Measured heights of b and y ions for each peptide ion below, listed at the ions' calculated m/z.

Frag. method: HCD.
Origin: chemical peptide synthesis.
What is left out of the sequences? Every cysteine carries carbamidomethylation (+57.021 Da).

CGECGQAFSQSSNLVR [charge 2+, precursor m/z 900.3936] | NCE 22
175.119 33 y1
218.059 7 b2
274.187 14 y2
347.102 24 b3
387.271 7 y3
501.314 10 y4
507.133 22 b4
564.154 9 b5
588.346 22 y5
675.378 46 y6
692.213 36 b6
727.346 17 y13^2
763.250 36 b7
791.868 12 y14^2
803.437 26 y7
820.378 4 y15^2
890.469 100 y8
910.318 42 b8
997.350 10 b9
1037.537 73 y9
1108.575 72 y10
1125.409 16 b10
1236.633 9 y11
1293.655 30 y12
1299.473 4 b12
1453.685 25 y13

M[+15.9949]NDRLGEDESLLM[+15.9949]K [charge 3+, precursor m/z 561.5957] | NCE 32
147.113 52 y1
260.662 6 y4^2
262.086 15 b2
267.110 15 b4^2
294.148 100 y2
304.178 4 y5^2
323.652 4 b5^2
352.163 8 b6^2
368.699 1 y6^2
377.113 3 b3
407.232 82 y3
416.685 12 b7^2
426.213 2 y7^2
474.198 23 b8^2
520.316 37 y4
533.214 20 b4
538.719 11 b9^2
582.235 10 b10^2
607.348 78 y5
646.298 8 b5
653.837 13 y11^2
695.319 5 b12^2
703.319 19 b6
711.351 34 y12^2
736.391 46 y6
768.372 34 y13^2
832.362 13 b7
851.418 24 y7
947.389 15 b8
980.461 4 y8
1037.482 5 y9
1076.431 4 b9
1150.566 1 y10
1163.463 6 b10
1276.547 4 b11

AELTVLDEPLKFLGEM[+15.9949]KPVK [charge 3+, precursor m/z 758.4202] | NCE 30
147.113 8 y1
201.087 100 b2
314.171 18 b3
343.234 24 y3
374.207 34 y6^2
415.219 17 b4
514.287 7 b5
596.842 4 y10^2
618.364 4 y5
701.910 35 y12^2
766.431 16 y13^2
804.428 24 y7
823.945 46 y14^2
880.487 81 y15^2
917.512 12 y8
930.021 63 y16^2
980.545 84 y17^2
1037.087 44 y18^2
1064.581 23 y9
1101.608 6 y19^2
1192.676 7 y10
1402.813 5 y12

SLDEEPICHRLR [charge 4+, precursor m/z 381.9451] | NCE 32
175.119 56 y1
201.123 26 b2
288.203 10 y2
291.185 4 y4^2
316.150 13 b3
317.848 12 y7^3
371.200 40 y5^2
427.743 38 y6^2
476.269 100 y7^2
540.790 17 y8^2
605.311 2 y9^2
662.825 3 y10^2
741.394 4 y5

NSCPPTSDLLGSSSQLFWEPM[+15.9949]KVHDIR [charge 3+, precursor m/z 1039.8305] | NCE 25
175.119 19 y1
202.082 11 b2
288.203 71 y2
362.113 100 b3
506.274 13 y8^2
639.357 13 y5
1016.999 24 y17^2
1073.541 15 y18^2
1085.493 21 b10
1187.597 15 y20^2
1231.113 17 y21^2
1330.163 33 y23^2
1378.689 95 y24^2

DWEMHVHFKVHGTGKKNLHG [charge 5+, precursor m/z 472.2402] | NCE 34
213.098 100 y2
284.664 20 y5^2
302.114 41 b2
326.182 18 y3
348.711 7 y6^2
350.193 28 y10^3
377.222 13 y7^2
383.216 13 y11^3
425.914 7 y12^3
427.746 7 y8^2
440.225 30 y4
456.257 53 y9^2
474.937 20 y13^3
520.623 56 y14^3
524.786 59 y10^2
553.646 25 y15^3
568.320 33 y5
574.320 53 y11^2
599.332 44 y16^3
638.368 18 y12^2
655.311 11 b10^2
711.902 25 y13^2
753.437 8 y7
780.431 14 y14^2
911.506 12 y9

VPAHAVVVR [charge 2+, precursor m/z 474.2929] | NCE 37
175.119 67 y1
197.128 38 b2
274.187 7 y2
340.714 99 y6^2
373.256 11 y3
376.232 30 y7^2
424.759 36 y8^2
472.324 33 y4
476.262 6 b5
543.361 100 y5
575.330 11 b6
674.398 6 b7
680.420 41 y6
751.457 46 y7
848.510 16 y8

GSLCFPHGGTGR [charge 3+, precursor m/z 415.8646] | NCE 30
145.061 12 b2
175.119 6 y1
232.140 1 y2
258.145 1 b3
292.649 68 y6^2
333.188 1 y3
341.175 72 y7^2
390.210 7 y4
414.709 18 y8^2
447.231 52 y5
494.725 62 y9^2
551.267 12 y10^2
584.290 25 y6
681.343 100 y7
828.411 12 y8
988.442 1 y9